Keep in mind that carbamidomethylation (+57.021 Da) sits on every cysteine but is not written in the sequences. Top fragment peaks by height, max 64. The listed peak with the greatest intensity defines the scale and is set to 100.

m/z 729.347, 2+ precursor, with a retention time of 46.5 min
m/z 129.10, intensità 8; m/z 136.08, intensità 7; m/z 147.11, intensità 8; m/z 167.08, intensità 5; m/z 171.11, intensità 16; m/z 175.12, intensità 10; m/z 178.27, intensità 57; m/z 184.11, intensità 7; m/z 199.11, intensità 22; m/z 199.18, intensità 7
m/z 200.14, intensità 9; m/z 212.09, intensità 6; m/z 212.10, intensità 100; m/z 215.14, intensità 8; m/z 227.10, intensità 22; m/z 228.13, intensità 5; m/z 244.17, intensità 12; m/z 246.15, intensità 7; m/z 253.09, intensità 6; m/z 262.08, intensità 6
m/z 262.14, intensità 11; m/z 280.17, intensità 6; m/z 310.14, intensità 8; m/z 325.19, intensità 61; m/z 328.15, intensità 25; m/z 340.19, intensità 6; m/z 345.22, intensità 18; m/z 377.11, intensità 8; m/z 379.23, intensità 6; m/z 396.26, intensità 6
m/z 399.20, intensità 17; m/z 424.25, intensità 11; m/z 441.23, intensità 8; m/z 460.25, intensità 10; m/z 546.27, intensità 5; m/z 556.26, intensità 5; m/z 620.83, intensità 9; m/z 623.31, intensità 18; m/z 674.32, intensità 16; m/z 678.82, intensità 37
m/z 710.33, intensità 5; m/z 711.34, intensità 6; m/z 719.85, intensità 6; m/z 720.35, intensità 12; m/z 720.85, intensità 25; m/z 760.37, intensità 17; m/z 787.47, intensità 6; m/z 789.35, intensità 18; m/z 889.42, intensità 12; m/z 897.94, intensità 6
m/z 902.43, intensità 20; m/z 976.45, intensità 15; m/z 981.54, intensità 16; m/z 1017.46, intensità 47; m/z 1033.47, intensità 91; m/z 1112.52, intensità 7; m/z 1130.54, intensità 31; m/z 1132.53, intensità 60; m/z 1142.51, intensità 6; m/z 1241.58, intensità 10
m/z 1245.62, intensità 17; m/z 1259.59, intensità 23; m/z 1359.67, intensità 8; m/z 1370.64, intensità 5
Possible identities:
1. TPELDLDQFHDK 0.99
Calculated mass: 1456.6834 Da
Explained intensity: 33%
Protein: Calnexin (CANX, A0A096MNZ8)
Location: 171-182
Observed mass: 1456.679 Da
Stretches of unproven order: none
Interpreted peaks: 129.10 = y(1)-H2O; 147.11 = y(1); 171.11 = a(2); 199.11 = b(2); 262.14 = y(2); 310.14 = b(3)-H2O; 328.15 = b(3); 340.19 = internal PEL; 399.20 = y(3); 441.23 = b(4); 546.27 = y(4); 556.26 = b(5); 674.32 = y(5); 678.82 = y(11)++; 720.35 = parent-H2O++; 789.35 = y(6); 902.43 = y(7); 1017.46 = y(8); 1130.54 = y(9); 1241.58 = y(10)-H2O; 1259.59 = y(10)

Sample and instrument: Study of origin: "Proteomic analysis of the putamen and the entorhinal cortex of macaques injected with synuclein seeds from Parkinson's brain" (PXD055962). Recorded for this sample: organism: Papio (baboon). The protein sample was treated with trypsin for digestion. These are HCD spectra acquired on Orbitrap Fusion Lumos.